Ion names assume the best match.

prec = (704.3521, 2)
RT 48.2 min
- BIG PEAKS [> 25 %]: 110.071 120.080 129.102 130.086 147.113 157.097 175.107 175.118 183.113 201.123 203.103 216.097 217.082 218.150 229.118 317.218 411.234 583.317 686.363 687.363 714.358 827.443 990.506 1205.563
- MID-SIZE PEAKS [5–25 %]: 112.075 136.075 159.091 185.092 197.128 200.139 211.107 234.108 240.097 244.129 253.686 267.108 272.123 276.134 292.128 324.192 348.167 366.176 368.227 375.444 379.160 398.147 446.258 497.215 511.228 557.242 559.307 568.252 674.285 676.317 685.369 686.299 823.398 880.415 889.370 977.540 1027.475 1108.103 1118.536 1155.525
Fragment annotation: immonium H at 110.071, y1-H2O at 129.102, y1-NH3 at 130.086, immonium Y at 136.075, y1 at 147.113, a2 at 175.107, b2-H2O at 185.092, y2-H2O at 200.139, y2-NH3 at 201.123, b2 at 203.103, y2 at 218.150, b3-H2O at 272.123, y3 at 317.218, int(HEV-H2O) at 348.167, int(HEV) at 366.176, int(SQY) at 379.160, int(MHE) at 398.147, y4 at 446.258, int(MHEV) at 497.215, int(LMHE) at 511.228, y5 at 583.317, y6 at 714.358, y7 at 827.443, y8 at 990.506
First choice: TTSQYLMHEVAK (firm, 99%)
Theoretical neutral mass: 1406.6864 Da
Error: +2.3 ppm
Explained intensity: 47%
Cleavages seen: 9 of 11
Protein match: Constitutive coactivator of PPAR-gamma-like protein 1 (FAM120A, Q9NZB2)
Residues: 213-224

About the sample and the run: Sample from Homo sapiens. Sample conditions: clinical group: histologically normal; time: adult; material: CD8+ T cells; extract: basic reversed-phase peptide fractionation; method: basic reversed-phase fractionation, LTQ Orbitrap Elite; fraction: 13. Fragmentation was done with HCD.